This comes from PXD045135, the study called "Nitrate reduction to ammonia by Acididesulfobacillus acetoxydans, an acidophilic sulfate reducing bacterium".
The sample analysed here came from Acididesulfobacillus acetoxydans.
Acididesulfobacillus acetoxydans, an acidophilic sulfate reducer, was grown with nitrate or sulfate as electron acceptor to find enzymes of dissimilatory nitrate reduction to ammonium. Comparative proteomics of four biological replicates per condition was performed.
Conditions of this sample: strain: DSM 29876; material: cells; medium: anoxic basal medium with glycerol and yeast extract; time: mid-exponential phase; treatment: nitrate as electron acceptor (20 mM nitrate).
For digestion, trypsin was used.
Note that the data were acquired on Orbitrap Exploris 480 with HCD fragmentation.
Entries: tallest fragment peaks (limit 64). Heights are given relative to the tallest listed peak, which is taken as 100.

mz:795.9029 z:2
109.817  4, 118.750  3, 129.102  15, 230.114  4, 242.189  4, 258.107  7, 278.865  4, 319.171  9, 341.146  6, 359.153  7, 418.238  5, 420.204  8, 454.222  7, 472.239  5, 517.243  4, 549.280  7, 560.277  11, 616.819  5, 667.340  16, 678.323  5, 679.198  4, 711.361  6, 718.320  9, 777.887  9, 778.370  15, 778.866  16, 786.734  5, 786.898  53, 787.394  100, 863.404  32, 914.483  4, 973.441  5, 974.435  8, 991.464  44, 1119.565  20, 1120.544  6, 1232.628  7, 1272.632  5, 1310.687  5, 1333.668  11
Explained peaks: 319.171 [y3 +GSR], 418.238 [y4 +V], 549.280 [y5 +M], 678.323 [y6 +E], 863.404 [y8 +GQ], 991.464 [y9 +Q], 1119.565 [y10 +K], 560.277 [y10(2+)], 1232.628 [y11 +L], 616.819 [y11(2+)], 1333.668 [y12 +T], 667.340 [y12(2+)], 258.107 [b2 +QE], 359.153 [b3 +T], 472.239 [b4 +L], 1272.632 [b11], 973.441 [y9-H2O], 974.435 [y9-NH3], 341.146 [b3-H2O], 454.222 [b4-H2O], 711.361 [b6-NH3], 230.114 [a2], 786.898 [precursor-H2O(2+)], 787.394 [precursor-NH3(2+)]
ID: QETLKQGQEMVGSR
Probability: 0.99
Explained intensity: 77%
Bond coverage: 9 of 13
From protein: Protein RecA (recA, A0A8S0WQA3)
Residues: 229-242
Organism: Acididesulfobacillus acetoxydans
Neutral mass: 1589.791 Da